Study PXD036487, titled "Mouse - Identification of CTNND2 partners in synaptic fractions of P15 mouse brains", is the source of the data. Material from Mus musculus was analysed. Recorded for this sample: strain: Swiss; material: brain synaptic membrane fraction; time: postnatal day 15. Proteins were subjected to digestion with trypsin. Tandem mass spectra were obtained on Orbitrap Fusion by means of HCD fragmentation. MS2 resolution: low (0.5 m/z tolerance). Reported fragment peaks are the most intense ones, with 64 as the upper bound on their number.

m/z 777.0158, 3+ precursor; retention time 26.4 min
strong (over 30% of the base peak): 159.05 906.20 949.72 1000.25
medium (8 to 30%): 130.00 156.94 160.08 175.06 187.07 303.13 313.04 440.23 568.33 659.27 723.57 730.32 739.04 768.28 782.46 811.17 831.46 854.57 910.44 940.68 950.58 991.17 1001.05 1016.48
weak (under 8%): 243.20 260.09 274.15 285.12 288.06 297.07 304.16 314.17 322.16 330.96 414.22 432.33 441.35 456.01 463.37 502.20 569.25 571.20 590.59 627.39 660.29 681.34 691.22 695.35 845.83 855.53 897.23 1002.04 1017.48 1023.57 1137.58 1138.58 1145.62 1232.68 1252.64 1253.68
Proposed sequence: GSWTSCSSGSHDNIQTIQHQR, almost certain, 99%
Modifications: none
Theoretical neutral mass: 2328.0302 Da
Share of listed intensity explained: 64%
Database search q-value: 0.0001
Protein: Rap guanine nucleotide exchange factor 2 (Rapgef2, Q8CHG7)
Position in protein: 1246-1266
Species: Mus musculus
Neutral mass: 2328.026 Da
Ions assigned:
y17++: 949.72
imm. W: 159.05
y18++: 1000.25
y16++: 906.20
y15++: 854.57
y14++: 811.17
y18-H2O++: 991.17
y7: 910.44
y6: 782.46
y4: 568.33
y17-H2O++: 940.68
y3: 440.23
y1: 175.06
y12++: 739.04
a8: 768.28
y2 or a3: 303.13
y9: 1137.58
y11++: 695.35
y10: 1252.64
y8: 1023.57
b4: 432.33
y9 M+1: 1138.58
y4 M+1: 569.25
b7-H2O: 691.22
b4-H2O: 414.22
y10 M+1: 1253.68
y3 M+1: 441.35